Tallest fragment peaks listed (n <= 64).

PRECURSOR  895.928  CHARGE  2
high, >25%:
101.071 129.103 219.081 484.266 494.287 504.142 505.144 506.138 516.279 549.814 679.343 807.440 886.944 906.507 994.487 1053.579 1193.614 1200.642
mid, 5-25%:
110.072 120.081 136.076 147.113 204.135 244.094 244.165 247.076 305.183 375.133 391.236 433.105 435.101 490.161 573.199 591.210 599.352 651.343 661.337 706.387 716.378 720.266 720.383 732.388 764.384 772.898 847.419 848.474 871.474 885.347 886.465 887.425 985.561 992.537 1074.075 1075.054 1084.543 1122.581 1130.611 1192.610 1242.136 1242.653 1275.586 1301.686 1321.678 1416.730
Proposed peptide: DMQDTFFVKYPNTGK, 99%
Modifications: none
Theoretical neutral mass: 1789.8345 Da
Explained intensity: 49%
Species: Methanococcus maripaludis
Order not fixed by the main ion series: D1-M2, P11-N12
What each peak is: {"147.11": "y1 +K", "204.14": "y2 +G", "305.18": "y3 +T", "516.28": "y5 +PN", "679.34": "y6 +Y", "807.44": "y7 +K", "906.51": "y8 +V", "1053.58": "y9 +F", "1200.64": "y10 +F", "1301.69": "y11 +T", "651.34": "y11++", "1416.73": "y12 +D", "772.90": "y13++ +Q", "247.08": "b2 +DM", "375.13": "b3 +Q", "490.16": "b4 +D", "591.21": "b5 +T", "885.35": "b7 +FF", "1275.59": "b10 +VKY", "129.10": "y1-H2O", "661.34": "y6-H2O", "764.38": "y13-NH3++", "573.20": "b5-H2O", "720.27": "b6-H2O", "219.08": "a2", "244.09": "int(QD)", "391.24": "int(VKY)", "101.07": "imm(Q)", "120.08": "imm(F)", "136.08": "imm(Y)"}

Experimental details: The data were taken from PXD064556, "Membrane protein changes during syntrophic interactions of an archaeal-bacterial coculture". The study's record names Nitratidesulfovibrio vulgaris str. Hildenborough and Methanococcus maripaludis S2. Protein digestion was performed with trypsin. Spectra were acquired by HCD fragmentation; the instrument was Orbitrap Exploris 480.